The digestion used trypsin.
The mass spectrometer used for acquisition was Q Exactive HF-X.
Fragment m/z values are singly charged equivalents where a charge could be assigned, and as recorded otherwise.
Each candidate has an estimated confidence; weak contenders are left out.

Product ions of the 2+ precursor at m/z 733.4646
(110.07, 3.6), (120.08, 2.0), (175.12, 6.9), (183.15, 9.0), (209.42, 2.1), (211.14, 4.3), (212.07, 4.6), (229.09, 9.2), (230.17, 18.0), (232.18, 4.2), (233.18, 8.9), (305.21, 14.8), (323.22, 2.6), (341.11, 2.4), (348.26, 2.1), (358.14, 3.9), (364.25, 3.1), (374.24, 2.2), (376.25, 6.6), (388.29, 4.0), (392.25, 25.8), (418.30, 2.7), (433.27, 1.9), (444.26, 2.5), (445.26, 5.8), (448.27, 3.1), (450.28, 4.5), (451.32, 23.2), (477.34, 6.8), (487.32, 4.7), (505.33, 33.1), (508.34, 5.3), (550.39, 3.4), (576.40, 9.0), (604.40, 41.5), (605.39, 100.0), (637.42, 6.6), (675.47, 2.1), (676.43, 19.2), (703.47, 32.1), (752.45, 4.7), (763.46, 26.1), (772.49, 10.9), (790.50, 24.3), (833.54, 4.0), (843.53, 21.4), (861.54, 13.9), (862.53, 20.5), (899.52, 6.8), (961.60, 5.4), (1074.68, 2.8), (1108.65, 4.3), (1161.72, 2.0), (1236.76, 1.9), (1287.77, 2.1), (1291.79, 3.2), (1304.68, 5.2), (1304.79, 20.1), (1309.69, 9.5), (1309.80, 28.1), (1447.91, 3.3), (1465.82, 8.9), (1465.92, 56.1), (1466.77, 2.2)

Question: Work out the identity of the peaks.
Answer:
605.39 y3+
1465.92 prec+
604.40 b3+
505.33 b2+
703.47 b4+
763.46 y5+
392.25 b1+
790.50 b5+
451.32 y1+
843.53 b6-H2O+
862.53 y6+
676.43 y4+
305.21 tag ion
861.54 b6+
772.49 b5-H2O+
576.40 a3+
477.34 a2+
961.60 y7+
508.34 y2+
487.32 b2-H2O+
833.54 a6+
364.25 a1+
1074.68 y8+
675.47 a4+

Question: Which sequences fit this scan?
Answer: [TMTpro]-SLVVSAPGK[TMTpro] [high]

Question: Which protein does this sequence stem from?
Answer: Mevalonate kinase (MVK, A0A9F5N5F3), residues 5 to 13.

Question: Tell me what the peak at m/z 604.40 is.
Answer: That peak, m/z 604.40, is b3+: the first 3 residues (SLV), charge 1+.